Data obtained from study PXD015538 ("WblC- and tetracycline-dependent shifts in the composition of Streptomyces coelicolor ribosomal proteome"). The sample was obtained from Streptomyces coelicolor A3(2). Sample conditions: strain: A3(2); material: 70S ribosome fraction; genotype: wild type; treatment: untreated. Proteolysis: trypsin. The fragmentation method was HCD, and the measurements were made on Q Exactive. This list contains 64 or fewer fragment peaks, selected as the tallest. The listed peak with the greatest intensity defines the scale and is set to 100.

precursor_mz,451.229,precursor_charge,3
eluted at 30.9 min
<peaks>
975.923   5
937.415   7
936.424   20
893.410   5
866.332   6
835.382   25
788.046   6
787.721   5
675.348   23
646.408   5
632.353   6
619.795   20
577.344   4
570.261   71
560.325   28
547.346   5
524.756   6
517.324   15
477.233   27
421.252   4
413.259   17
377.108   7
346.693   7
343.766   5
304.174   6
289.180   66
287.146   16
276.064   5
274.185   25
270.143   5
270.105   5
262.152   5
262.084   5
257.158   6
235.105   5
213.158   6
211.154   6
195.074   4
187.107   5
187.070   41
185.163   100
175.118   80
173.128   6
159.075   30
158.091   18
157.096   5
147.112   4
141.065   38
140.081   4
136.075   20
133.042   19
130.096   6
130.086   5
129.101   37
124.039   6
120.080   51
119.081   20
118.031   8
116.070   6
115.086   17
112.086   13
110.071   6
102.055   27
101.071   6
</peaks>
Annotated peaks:
y1: 175.12
y2: 274.19
y4++: 289.18
y5++: 346.69
y7++: 477.23
y9++: 570.26
y10++: 619.80
b2: 213.16
y1-NH3: 158.09
y2-NH3: 257.16
y3-NH3: 413.26
y4-NH3: 560.33
y5-NH3: 675.35
y6-NH3: 835.38
y7-NH3: 936.42
a2: 185.16
int. VG-CO: 129.10
int. VG: 157.10
int. GE-CO: 159.08
int. GE: 187.07
int. TC(+57.02): 262.08
int. C(+57.02)D: 276.06
int. FR: 304.17
int. TC(+57.02)D: 377.11
E immonium: 102.06
R-NH3 immonium: 112.09
F immonium: 120.08
C(cam) immonium: 133.04
Suggested sequence: LVGETC(+57.02)DFRVR (confidence 0.99)
Modified residues: carbamidomethylation on C6
Chemical formula: C57H94N18O18S
Intensity explained: 73%
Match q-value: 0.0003
Taxon: Streptomyces coelicolor
Observed mass: 1350.665 Da